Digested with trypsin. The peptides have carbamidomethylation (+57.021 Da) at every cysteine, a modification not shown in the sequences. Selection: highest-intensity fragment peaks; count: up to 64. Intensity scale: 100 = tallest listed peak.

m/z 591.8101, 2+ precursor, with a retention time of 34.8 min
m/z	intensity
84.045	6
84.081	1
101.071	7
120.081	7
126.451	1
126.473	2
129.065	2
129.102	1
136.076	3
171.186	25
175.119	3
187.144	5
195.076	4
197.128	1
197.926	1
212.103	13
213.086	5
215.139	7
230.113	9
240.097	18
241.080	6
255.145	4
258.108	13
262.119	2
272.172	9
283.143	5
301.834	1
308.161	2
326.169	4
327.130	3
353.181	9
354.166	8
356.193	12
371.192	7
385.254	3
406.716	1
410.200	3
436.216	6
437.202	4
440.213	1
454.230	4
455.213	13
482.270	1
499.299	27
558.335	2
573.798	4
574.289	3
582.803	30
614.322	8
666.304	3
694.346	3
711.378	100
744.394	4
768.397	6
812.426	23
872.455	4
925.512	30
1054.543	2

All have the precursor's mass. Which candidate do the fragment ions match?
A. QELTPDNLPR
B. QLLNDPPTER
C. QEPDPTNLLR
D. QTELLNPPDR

A (QELTPDNLPR). Matched b and y ions: 13 for A, 2 for B, 4 for C and 5 for D.

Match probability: 99%
Peak assignments:
711.378	y6
925.512	y8
582.803	precursor-H2O(2+)
499.299	y4
812.426	y7
240.097	b2-H2O
258.108	b2
455.213	b4-NH3
356.193	y6(2+)
230.113	a2
272.172	y2
353.181	b3-H2O
354.166	b3-NH3
614.322	y5
371.192	b3
101.071	a1
215.139	int. LT
241.080	b2-NH3
84.045	imm. E-H2O
213.086	int. PD
187.144	int. LT-CO
454.230	b4-H2O
255.145	y2-NH3
694.346	y6-NH3
175.119	y1
666.304	b6-H2O
385.254	y3
327.130	int. PDN
1054.543	y9
406.716	y7(2+)
440.213	int. PDNL
197.128	int. LT-H2O
482.270	y4-NH3